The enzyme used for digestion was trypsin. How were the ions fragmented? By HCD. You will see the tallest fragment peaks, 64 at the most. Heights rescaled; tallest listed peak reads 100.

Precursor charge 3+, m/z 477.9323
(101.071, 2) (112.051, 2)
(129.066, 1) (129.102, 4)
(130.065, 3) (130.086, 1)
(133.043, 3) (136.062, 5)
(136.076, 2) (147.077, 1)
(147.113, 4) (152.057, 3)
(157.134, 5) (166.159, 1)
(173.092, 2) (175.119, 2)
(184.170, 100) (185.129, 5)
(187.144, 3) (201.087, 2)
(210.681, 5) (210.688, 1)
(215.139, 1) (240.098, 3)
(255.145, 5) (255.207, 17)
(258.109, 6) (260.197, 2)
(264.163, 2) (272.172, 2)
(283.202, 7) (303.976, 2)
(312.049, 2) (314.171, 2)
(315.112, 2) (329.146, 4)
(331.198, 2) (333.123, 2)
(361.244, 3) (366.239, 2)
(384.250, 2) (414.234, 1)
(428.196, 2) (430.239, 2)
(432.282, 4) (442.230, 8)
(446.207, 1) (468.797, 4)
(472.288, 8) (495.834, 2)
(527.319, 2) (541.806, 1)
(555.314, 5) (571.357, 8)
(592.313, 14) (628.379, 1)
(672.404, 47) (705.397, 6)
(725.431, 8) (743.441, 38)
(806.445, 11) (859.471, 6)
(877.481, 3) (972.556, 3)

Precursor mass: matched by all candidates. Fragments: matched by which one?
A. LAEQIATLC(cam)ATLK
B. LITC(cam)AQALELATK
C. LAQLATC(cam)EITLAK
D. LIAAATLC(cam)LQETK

The answer is A.

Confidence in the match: fairly high
Assignments: 592.313 -> y_5+ | 806.445 -> y_7+ | 442.230 -> b_4+ | 705.397 -> y_6+ | 859.471 -> y_8-H2O+ | 157.134 -> a_2+ | 185.129 -> b_2+ | 555.314 -> b_5+ | 329.146 -> internal AEQ | 129.102 -> y_1-H2O+ | 147.113 -> y_1+ | 432.282 -> y_4+ | 972.556 -> y_9-H2O+ | 877.481 -> y_8+ | 361.244 -> y_3+ | 133.043 -> imm C(cam) | 315.112 -> internal C(cam)AT-H2O | 260.197 -> y_2+ | 101.071 -> imm Q | 527.319 -> a_5+ | 333.123 -> internal C(cam)AT | 314.171 -> b_3+ | 430.239 -> y_8-H2O++ | 414.234 -> a_4+ | 130.086 -> y_1-NH3+ | 446.207 -> internal ATLC(cam)